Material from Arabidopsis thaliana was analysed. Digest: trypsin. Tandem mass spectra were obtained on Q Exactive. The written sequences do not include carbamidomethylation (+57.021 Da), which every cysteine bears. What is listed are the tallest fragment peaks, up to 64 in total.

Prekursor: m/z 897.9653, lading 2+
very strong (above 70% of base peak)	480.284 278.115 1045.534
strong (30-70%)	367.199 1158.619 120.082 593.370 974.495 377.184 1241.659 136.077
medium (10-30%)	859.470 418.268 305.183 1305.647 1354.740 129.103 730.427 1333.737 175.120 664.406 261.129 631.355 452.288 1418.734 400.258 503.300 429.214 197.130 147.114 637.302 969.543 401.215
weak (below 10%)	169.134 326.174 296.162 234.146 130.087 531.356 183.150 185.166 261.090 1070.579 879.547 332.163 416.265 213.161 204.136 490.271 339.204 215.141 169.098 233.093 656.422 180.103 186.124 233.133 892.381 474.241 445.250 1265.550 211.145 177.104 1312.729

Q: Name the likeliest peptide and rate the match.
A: YNVLM(ox)IADEVQSGLAR (prob. 99%)

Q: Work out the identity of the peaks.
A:
m/z 278.115: b2+
m/z 1045.534: y10+
m/z 1158.619: y11+
m/z 974.495: y9+
m/z 377.184: b3+
m/z 1241.659: y12-CH4SO+
m/z 136.077: immonium Y
m/z 859.470: y8+
m/z 1305.647: y12+
m/z 1354.740: y13-CH4SO+
m/z 730.427: y7+
m/z 175.120: y1+
m/z 261.129: LM(ox) internal
m/z 631.355: y6+
m/z 1418.734: y13+
m/z 503.300: y5+
m/z 637.302: b5+
m/z 185.166: VL-CO internal
m/z 261.090: b2-NH3+
m/z 332.163: M(ox)IA internal
m/z 416.265: y4+
m/z 213.161: VL internal
m/z 490.271: b4+
m/z 233.133: LM(ox)-CO internal
m/z 474.241: NVLM(ox) internal
m/z 445.250: LM(ox)IA internal

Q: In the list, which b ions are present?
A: b2, b3, b4 and b5.